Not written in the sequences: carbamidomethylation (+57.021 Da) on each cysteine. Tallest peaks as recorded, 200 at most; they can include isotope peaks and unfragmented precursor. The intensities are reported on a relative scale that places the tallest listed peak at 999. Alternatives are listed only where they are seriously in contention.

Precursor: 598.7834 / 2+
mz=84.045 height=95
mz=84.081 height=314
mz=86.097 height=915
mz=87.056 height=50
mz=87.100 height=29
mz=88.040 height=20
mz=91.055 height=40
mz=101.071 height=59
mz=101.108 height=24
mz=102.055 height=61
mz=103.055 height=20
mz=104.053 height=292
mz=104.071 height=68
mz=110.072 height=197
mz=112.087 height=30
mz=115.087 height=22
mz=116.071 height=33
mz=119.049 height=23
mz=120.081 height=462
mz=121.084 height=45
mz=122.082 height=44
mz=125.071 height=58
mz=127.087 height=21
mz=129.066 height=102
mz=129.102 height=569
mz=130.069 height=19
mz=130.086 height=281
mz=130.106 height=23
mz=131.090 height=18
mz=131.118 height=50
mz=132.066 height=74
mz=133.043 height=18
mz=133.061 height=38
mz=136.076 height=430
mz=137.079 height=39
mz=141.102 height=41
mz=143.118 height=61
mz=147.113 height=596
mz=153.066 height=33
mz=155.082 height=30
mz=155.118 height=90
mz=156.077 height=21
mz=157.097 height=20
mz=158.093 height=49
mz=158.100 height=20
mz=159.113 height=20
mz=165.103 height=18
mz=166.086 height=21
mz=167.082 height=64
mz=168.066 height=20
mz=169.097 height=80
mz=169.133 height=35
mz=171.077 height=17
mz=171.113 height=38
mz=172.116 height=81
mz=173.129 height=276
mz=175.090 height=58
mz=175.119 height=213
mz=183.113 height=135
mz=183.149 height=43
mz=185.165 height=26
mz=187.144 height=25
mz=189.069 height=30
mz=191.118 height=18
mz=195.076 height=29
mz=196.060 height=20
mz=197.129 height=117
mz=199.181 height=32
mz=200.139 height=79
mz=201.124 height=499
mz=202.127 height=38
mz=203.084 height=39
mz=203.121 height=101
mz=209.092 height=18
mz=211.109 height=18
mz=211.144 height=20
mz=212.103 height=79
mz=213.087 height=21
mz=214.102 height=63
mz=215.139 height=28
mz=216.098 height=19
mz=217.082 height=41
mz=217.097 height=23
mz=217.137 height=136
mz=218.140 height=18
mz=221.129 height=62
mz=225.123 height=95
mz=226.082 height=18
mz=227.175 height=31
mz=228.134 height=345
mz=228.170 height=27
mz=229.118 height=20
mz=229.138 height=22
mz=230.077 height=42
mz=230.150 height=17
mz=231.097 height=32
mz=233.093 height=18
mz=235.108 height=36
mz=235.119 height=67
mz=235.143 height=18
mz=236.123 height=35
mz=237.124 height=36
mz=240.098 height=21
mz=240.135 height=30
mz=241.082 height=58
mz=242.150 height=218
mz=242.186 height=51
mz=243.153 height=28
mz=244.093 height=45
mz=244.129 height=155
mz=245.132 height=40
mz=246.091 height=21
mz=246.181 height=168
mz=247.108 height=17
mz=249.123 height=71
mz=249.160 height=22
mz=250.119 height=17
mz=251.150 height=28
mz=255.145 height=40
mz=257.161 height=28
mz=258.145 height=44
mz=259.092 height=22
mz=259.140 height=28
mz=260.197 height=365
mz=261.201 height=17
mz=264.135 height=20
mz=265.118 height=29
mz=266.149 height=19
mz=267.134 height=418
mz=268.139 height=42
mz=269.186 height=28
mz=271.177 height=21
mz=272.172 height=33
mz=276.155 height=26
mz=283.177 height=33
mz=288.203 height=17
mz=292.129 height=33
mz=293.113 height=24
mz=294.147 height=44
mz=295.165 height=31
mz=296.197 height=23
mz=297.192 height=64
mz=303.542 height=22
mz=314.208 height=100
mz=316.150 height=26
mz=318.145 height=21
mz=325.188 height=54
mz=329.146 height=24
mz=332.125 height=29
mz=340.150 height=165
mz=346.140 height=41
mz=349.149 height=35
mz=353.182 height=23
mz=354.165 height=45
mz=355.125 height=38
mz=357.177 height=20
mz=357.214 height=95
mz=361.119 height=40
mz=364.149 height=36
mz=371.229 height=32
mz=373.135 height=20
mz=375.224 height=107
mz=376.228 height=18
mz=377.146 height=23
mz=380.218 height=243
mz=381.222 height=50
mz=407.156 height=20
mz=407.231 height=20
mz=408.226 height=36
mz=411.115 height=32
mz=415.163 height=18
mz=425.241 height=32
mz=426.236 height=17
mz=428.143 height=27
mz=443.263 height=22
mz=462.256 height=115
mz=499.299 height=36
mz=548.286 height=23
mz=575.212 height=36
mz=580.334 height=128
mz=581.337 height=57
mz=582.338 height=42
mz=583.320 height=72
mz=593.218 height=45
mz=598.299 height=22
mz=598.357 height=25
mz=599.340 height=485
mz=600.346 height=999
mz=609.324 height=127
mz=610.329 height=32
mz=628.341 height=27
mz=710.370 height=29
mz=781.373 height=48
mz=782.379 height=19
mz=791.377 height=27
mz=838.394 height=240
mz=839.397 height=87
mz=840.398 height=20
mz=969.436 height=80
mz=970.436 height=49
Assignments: y1 +K (147.113) | y2 +V (246.181) | y3 +E (375.224) | y4 +S (462.256) | y5 +F (609.324) | y7 +GD (781.373) | y8 +G (838.394) | y9 +M (969.436) | b2 +AG (129.066) | b3 +V (228.134) | y1-H2O (129.102) | y1-NH3 (130.086) | y2-H2O (228.170) | y3-H2O (357.214) | y6-NH3²⁺ (354.165) | a2 (101.071) | a3 (200.139) | int. GGD (230.077) | int. MGG (246.091) | int. SEV (316.150) | int. FSE-H2O (346.140) | int. MGGD (361.119) | int. FSE (364.149) | int. GGDF (377.146) | int. GDFS (407.156) | E-H2O immonium (84.045) | K-NH3 immonium (84.081) | D immonium (88.040) | K immonium (101.108) | E immonium (102.055) | M immonium (104.053) | F immonium (120.081) | F immonium+i (121.084) | b2+i (130.069) | y1-H2O+i (130.106) | y1-NH3+i (131.090) | b3+i (229.138) | y3+i (376.228) | y5+i (610.329) | y7+i (782.379) | y8+i (839.397) | y8+2i (840.398) | y9+i (970.436)
Putative peptide: AGVMGGDFSEVK (prob. 99%)
Modified residues: none; Monoisotopic mass: 1195.5543 Da; Precursor error: -1.7 ppm; Share of listed intensity explained: 31%; Measured neutral mass: 1195.552 Da; Stretches of unproven order: A1-G2, G6-D7

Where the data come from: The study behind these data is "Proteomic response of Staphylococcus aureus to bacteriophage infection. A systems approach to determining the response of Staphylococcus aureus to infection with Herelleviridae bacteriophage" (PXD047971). Origin (species): Staphylococcus aureus. Sample conditions: strain: SA191REV (sequence type 239); material: cells; medium: LB. Digested with trypsin. Spectra were acquired on Q Exactive HF.